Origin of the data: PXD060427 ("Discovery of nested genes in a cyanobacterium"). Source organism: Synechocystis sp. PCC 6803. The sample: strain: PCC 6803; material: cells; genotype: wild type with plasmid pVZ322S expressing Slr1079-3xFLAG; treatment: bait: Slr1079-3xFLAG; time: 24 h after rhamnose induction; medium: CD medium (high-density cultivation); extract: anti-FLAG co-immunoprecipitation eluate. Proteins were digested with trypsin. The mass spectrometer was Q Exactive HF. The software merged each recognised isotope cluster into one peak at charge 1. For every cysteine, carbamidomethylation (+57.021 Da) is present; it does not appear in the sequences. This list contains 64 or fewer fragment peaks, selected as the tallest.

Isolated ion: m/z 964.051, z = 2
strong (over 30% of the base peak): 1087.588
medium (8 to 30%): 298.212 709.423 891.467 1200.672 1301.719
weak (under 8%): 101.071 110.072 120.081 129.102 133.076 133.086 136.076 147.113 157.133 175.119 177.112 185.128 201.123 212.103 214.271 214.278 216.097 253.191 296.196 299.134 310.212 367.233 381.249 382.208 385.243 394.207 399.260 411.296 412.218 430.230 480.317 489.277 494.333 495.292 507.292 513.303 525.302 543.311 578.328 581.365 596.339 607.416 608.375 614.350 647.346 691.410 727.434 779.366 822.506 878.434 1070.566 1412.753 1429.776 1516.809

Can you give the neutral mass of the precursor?
First m/z − 1.00728, then × 2: 1926.087 Da.

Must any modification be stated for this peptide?
The answer is no.

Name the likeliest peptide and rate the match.
  IAILSQTIPVPFSATNVR (prob. 99%)

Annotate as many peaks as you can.
1087.588 y10
891.467 y8
298.212 b3
1301.719 y12
1200.672 y11
709.423 b7-18
185.128 b2
1516.809 y14
385.243 internal AILS
727.434 b7
175.119 y1
1429.776 y13
411.296 b4
822.506 b8-18
430.230 internal LSQT
120.081 imm(F)
647.346 y6
1070.566 y10-17
310.212 internal IPV
201.123 internal LS
101.071 imm(Q)
157.133 a2
480.317 b5-18
216.097 internal SQ
1412.753 y13-17
608.375 b6-18
489.277 y4

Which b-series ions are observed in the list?
b2, b3, b4 and b7.

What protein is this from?
Slr2018 protein (slr2018, P73238), residues 424 to 441.